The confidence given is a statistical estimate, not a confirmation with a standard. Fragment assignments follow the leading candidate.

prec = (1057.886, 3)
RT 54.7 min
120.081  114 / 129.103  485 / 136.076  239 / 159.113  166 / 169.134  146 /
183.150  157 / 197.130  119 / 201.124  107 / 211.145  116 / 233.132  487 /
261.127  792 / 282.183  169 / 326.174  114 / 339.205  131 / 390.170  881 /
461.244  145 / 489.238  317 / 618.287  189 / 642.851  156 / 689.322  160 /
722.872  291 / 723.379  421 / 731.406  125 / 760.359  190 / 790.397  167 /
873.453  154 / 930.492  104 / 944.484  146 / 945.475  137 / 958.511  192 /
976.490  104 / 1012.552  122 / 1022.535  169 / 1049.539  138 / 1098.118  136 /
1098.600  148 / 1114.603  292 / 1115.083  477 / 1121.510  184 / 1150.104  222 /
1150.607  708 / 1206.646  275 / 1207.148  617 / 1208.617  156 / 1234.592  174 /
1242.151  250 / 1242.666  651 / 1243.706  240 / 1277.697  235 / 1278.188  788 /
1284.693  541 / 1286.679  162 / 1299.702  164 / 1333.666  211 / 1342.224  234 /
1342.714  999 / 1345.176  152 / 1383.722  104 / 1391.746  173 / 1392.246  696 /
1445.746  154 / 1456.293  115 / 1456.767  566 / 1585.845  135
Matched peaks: [(129.10, "y1-H2O+"), (197.13, "b2-CH4SO+"), (233.13, "a2+"), (261.13, "b2+"), (326.17, "b3-CH4SO+"), (390.17, "b3+"), (461.24, "a4+"), (489.24, "b4+"), (618.29, "b5+"), (642.85, "y11++"), (689.32, "b6+"), (760.36, "b7+"), (873.45, "b8+"), (930.49, "y8+"), (944.48, "b9+"), (1022.54, "y18++"), (1049.54, "y19-NH3++"), (1114.60, "y20++"), (1150.10, "y21++"), (1206.65, "y22++"), (1207.15, "y22++ isotope"), (1242.15, "y23++"), (1277.70, "y24++"), (1284.69, "y11+"), (1333.67, "y25-NH3++"), (1342.22, "y25++"), (1391.75, "y26++"), (1456.29, "y27++"), (1585.85, "y14+")]
Call: M(+15.99)LEVEAALALAESELGMIPKEAAEEINRK
Match confidence: probable
Monoisotopic mass: 3170.6203 Da | Cleavages seen: 12 of 28 | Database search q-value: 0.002 | Source protein: Adenylosuccinate lyase (purB, Q6LYM0) | Protein's organism: Methanococcus maripaludis | Neutral mass: 3170.636 Da | Residues whose order the peaks leave open: M1-L2, L10-A11, E12-L15, G16-I18, P19-E21, A22-K29

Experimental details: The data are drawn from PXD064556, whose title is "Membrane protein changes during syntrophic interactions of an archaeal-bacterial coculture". Organisms in this study: Nitratidesulfovibrio vulgaris str. Hildenborough and Methanococcus maripaludis S2. The study examines how membrane proteins change when the methanogenic archaeon Methanococcus maripaludis grows in syntrophic coculture with the bacterium Desulfovibrio vulgaris. Monocultures of each partner and cocultures were grown anaerobically in CCMA medium to stationary phase, in 5 biological replicates each, and analysed by label-free proteomics. Experimental condition: treatment: monoculture; material: whole cells; medium: CCMA medium, anaerobic, 37 °C; time: stationary phase. Peptides were produced with trypsin as the protease. Instrument used: Orbitrap Exploris 480. Fragmentation used: HCD.